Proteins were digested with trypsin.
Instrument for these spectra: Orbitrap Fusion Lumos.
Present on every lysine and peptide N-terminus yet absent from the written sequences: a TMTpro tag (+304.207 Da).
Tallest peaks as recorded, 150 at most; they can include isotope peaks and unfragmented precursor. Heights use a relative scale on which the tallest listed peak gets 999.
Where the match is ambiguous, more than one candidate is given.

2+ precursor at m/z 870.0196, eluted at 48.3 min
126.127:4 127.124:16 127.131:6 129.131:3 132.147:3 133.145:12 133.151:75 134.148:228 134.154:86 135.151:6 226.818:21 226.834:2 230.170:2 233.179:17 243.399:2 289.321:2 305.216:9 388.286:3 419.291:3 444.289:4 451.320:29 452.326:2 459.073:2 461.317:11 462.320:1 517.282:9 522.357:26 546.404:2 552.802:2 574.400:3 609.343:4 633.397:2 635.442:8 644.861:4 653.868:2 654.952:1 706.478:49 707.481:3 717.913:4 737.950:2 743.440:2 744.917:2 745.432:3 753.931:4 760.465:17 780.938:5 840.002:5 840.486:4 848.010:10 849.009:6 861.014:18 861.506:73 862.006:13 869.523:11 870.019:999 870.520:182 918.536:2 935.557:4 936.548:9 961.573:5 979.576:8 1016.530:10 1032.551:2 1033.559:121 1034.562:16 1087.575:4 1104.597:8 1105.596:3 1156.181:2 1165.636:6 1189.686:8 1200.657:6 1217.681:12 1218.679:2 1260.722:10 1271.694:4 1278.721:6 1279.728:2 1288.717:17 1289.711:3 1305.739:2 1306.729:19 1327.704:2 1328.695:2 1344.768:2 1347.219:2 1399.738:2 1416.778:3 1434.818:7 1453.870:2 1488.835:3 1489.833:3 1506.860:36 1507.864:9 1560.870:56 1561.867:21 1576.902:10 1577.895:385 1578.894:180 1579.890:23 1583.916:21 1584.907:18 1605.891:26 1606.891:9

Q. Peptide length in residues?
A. The peptide has 11 residues.

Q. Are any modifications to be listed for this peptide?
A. No.

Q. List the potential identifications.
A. RLGETGDAIAK
Confidence: 99%

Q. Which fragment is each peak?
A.
451.320 → y1
522.357 → y2
635.442 → y3
706.478 → y4
979.576 → y7
1165.636 → y9
1278.721 → y10
461.317 → b1
574.400 → b2
760.465 → b4
861.506 → b5
918.536 → b6
1033.559 → b7
517.282 → b7++
1104.597 → b8
552.802 → b8++
1217.681 → b9
609.343 → b9++
1288.717 → b10
644.861 → b10++
961.573 → y7-H2O
1260.722 → y10-H2O
743.440 → b4-NH3
1016.530 → b7-NH3
1087.575 → b8-NH3
1200.657 → b9-NH3
1271.694 → b10-NH3
546.404 → a2
1189.686 → a9
861.014 → prec-H2O++
870.019 → prec++
305.216 → whole tag
126.127 → tag reporter
127.124 → tag reporter
127.131 → tag reporter
129.131 → tag reporter
132.147 → tag reporter
133.145 → tag reporter
133.151 → tag reporter
134.148 → tag reporter
134.154 → tag reporter
135.151 → tag reporter
452.326 → y1 13C
462.320 → b1 13C
707.481 → y4 13C
870.520 → prec++ 13C
1034.562 → b7 13C
1105.596 → b8 13C
1218.679 → b9 13C
1279.728 → y10 13C
1289.711 → b10 13C

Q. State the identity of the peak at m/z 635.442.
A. It is y3 at m/z 635.442: the last 3 residues (IAK), charge 1+.

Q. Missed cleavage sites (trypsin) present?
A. Cleavage did not occur after R1; the total is 1.

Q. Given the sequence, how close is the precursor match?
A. The calculated m/z equals 870.0190; accordingly, the error equals +0.7 ppm.